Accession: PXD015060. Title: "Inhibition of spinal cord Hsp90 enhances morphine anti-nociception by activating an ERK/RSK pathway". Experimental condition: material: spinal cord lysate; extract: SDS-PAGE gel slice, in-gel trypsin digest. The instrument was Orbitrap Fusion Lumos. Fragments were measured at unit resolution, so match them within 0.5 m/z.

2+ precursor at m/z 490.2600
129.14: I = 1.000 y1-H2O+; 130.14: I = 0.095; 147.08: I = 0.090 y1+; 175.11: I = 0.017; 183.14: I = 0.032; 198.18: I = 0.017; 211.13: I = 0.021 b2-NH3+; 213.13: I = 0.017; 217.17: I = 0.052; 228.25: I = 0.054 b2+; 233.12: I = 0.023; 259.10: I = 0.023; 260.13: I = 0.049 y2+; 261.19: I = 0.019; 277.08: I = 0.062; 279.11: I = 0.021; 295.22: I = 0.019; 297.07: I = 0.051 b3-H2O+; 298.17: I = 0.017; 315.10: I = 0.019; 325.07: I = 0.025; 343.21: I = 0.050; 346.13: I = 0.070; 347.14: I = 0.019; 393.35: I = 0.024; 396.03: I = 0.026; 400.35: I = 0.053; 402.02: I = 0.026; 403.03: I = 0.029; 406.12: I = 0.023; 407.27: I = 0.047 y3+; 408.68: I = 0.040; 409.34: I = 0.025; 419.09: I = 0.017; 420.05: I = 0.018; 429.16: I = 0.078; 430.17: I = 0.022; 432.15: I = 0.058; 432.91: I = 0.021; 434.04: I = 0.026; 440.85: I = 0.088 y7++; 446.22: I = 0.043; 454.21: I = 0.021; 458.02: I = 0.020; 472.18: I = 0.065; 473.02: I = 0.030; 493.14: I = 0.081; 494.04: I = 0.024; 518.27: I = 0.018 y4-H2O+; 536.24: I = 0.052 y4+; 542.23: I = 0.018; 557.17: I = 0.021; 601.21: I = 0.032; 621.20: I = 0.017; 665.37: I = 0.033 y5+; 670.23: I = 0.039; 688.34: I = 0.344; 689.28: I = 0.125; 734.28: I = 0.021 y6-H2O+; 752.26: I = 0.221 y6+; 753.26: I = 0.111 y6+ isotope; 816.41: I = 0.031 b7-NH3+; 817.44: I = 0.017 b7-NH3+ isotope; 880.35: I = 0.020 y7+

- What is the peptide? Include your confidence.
  VKSEEM[Oxidation]IK
ID confidence: high

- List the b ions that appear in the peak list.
  b2.

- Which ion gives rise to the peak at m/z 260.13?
  m/z 260.13 is labelled y2+, which refers to the last 2 residues (IK), charge 1+.